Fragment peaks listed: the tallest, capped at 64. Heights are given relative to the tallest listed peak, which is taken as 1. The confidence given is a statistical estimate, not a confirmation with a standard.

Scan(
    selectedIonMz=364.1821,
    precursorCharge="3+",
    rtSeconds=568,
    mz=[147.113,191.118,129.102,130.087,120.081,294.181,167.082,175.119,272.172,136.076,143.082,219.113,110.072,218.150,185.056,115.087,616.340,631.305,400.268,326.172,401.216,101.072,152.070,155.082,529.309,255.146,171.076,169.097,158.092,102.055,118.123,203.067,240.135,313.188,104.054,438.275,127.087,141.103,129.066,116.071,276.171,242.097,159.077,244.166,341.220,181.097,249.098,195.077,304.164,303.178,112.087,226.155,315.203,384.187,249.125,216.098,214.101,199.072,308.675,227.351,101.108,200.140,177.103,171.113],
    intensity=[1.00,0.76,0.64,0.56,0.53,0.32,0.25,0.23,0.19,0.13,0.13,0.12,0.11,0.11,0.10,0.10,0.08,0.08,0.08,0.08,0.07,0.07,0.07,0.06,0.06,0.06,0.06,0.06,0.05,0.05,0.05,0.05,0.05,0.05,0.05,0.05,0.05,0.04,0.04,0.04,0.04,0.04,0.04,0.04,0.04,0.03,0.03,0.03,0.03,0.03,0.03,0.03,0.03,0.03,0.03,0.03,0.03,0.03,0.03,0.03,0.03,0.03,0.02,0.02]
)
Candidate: QMNTSEKPR - 90%
PTMs: none; Molecular formula: C43H75N15O16S; Matched intensity: 14%; Bond coverage: 5 of 8; Precursor neutral mass: 1089.524 Da; Order taken from the database: Q1-T4
Matched peaks: y1 +R = 175.119, y2 +P = 272.172, y3 +K = 400.268, y4 +E = 529.309, y5 +S = 616.340, y5++ = 308.675, y1-NH3 = 158.092, y2-NH3 = 255.146, b2-H2O = 242.097, a1 = 101.072, imm K = 101.108, imm E = 102.055, imm M = 104.054, imm R-NH3 = 112.087

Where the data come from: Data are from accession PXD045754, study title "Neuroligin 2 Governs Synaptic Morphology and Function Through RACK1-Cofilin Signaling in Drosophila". Sample origin: Drosophila melanogaster. Experimental condition: extract: affinity pull-down. Proteins were subjected to digestion with trypsin. The instrument in this experiment was Q Exactive; ions were fragmented by HCD.